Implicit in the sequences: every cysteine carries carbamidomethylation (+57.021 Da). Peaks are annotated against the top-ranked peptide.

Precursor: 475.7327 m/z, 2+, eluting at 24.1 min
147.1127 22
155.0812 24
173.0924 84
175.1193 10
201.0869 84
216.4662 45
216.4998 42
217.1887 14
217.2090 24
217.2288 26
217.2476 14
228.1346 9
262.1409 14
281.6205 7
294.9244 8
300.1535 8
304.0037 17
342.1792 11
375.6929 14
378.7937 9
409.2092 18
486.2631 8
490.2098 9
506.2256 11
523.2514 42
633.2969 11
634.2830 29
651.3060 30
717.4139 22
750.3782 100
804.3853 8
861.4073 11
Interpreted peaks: 147.1127 is y1 +K | 262.1409 is y2 +D | 409.2092 is y3 +F | 523.2514 is y4 +N | 651.3060 is y5 +Q | 750.3782 is y6 +V | 375.6929 is y6^2 | 201.0869 is b2 +AE | 300.1535 is b3 +V | 506.2256 is y4-NH3 | 633.2969 is y5-H2O | 634.2830 is y5-NH3 | 861.4073 is y7-H2O | 173.0924 is a2 | 228.1346 is int. VQ | 342.1792 is int. VQN
ID: AEVQNFDK (confident, 99%)
Chemical formula: C41H63N11O15
Monoisotopic mass: 949.4505 Da
Share of listed intensity explained: 63%
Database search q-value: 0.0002
From protein: Thymosin beta (tmsb1, A0A097)
Taxon: Danio rerio
Observed mass: 949.451 Da

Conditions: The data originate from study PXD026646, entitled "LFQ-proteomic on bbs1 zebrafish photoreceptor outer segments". Organism(s): Danio rerio. Sample details: material: photoreceptor outer segments (retina); genotype: bbs1 knockout; time: adult, 5 months; extract: sucrose gradient enriched outer segments. Cleavage enzyme: trypsin. Instrument: Q Exactive HF, HCD.